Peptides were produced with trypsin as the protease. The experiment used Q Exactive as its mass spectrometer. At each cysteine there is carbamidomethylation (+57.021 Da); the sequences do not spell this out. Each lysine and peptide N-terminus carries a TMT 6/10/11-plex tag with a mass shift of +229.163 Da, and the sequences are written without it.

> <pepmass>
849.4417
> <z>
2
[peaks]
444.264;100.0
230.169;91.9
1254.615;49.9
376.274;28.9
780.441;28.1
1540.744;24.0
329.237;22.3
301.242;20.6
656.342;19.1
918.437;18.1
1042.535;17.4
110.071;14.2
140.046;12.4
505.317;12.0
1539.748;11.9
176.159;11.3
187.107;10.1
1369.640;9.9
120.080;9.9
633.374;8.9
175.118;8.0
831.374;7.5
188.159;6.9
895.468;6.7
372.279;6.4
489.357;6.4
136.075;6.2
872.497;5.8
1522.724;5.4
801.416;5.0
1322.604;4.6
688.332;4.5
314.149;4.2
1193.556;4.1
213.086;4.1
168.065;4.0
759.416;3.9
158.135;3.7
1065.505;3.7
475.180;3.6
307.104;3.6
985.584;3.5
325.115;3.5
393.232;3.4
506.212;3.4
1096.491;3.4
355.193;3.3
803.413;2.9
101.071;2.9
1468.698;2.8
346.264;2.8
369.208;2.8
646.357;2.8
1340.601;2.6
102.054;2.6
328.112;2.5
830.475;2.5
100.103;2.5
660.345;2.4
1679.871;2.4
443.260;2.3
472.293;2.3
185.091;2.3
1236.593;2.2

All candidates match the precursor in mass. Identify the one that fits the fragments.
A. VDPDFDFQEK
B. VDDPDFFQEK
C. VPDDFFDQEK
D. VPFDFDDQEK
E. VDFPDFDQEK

A fits best.

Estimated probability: 0.99
Explained peaks: 444.264 is b2+; 230.169 is cleaved tag; 1254.615 is y8+; 376.274 is y1+; 780.441 is y4+; 329.237 is b1+; 301.242 is a1+; 656.342 is b4+; 918.437 is b6+; 1042.535 is y6+; 505.317 is y2+; 1369.640 is y9+; 120.080 is immonium F; 633.374 is y3+; 895.468 is y5+; 1322.604 is b9+; 1193.556 is b8+; 213.086 is int(DP); 1065.505 is b7+; 475.180 is int(DPDF); 803.413 is b5+; 101.071 is immonium Q; 102.054 is immonium E; 328.112 is int(DPD); 185.091 is int(DP-CO); 1236.593 is y8-H2O+